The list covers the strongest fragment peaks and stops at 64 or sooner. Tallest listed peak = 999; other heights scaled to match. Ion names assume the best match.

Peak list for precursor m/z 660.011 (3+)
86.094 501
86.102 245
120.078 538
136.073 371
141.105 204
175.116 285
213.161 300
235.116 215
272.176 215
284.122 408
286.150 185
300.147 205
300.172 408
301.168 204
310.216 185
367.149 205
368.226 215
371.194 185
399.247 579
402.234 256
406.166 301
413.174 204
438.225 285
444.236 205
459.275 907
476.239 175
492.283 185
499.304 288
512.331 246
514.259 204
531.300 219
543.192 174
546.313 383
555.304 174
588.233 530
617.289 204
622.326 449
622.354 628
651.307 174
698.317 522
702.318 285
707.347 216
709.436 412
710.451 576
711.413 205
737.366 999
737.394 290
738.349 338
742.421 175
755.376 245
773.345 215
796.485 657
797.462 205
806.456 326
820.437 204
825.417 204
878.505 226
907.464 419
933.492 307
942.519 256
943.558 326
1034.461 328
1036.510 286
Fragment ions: 175.116 = y1, 459.275 = y5, 622.326 = y6, 737.366 = y7, 907.464 = y9, 1036.510 = y10, 300.172 = b2, 399.247 = b3, 512.331 = b4, 942.519 = b8, 651.307 = y13-H2O++, 272.176 = a2, 546.313 = int WVIF, 86.094 = immonium L/I, 120.078 = immonium F
Top candidate: LWVIFPGEEGLDYGGVAR - 90%
Share of listed intensity explained: 33%; Cleavages seen: 9 of 17; Protein's organism: Homo sapiens; Measured neutral mass: 1977.011 Da; Order not fixed by the main ion series: L1-W2, F5-E8, G10-L11, G14-A17

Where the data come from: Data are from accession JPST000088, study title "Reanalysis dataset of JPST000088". The sample under study is from Homo sapiens. The sample was digested using trypsin. The spectra were recorded on TripleTOF 5600.